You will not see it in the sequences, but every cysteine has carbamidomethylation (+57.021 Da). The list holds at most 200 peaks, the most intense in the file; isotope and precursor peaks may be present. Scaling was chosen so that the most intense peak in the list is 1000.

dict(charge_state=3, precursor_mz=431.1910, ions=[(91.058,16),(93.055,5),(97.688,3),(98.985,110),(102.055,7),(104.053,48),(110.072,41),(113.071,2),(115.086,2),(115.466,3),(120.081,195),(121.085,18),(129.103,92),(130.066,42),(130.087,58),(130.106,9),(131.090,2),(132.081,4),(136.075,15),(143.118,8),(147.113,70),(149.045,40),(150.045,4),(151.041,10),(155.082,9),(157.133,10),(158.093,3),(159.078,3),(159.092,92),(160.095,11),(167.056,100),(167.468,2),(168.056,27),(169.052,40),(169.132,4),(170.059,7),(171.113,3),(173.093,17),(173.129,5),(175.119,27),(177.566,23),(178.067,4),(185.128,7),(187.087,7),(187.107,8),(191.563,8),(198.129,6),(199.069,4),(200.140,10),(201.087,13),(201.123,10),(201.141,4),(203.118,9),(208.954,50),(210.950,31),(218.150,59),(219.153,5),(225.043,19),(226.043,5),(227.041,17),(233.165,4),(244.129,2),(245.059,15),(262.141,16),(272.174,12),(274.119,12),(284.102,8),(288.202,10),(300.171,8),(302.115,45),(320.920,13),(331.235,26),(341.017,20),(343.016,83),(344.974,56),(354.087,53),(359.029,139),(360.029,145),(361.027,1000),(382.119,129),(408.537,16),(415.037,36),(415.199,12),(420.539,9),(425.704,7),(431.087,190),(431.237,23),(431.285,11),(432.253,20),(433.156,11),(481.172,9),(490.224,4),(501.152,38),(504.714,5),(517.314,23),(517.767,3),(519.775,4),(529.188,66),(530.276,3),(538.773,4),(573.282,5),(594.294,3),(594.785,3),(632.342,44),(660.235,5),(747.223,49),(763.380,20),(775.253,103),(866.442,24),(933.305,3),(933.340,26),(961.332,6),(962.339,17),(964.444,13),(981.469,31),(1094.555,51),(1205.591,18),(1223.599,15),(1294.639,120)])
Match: M[Oxidation]D[Dehydrated]HFMDWLAK
P(correct): 90%
Explained intensity: 28% | Backbone bonds with an ion: 8 of 9 | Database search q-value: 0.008 | Stretches of unproven order: M1-D2
Identified fragments: 147.113 = y1, 218.150 = y2, 331.235 = y3, 517.314 = y4, 632.342 = y5, 763.380 = y6, 245.059 = b2, 382.119 = b3, 191.563 = b3++, 529.188 = b4, 660.235 = b5, 775.253 = b6, 961.332 = b7, 481.172 = b7++, 129.103 = y1-H2O, 130.087 = y1-NH3, 200.140 = y2-H2O, 201.123 = y2-NH3, 933.340 = a7, 415.199 = internal-DWL, 433.156 = internal-MDW, 104.053 = Imm-M, 110.072 = Imm-H, 120.081 = Imm-F, 159.092 = Imm-W, 121.085 = Imm-F M+1, 130.106 = y1-H2O M+1, 131.090 = y1-NH3 M+1, 160.095 = Imm-W M+1, 219.153 = y2 M+1

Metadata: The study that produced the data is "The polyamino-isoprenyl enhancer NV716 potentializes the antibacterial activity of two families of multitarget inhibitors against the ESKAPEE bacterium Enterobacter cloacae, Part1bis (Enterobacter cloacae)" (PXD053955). Derived from Enterobacter cloacae. Sample conditions: strain: ATCC 23355; material: cell lysate; extract: streptavidin enrichment of click-labelled proteins. Peptides were generated by digestion with trypsin. Instrument of acquisition: Q Exactive Plus. These are deconvoluted peaks, so an ion of higher charge, the precursor included, can appear at its 1+ m/z.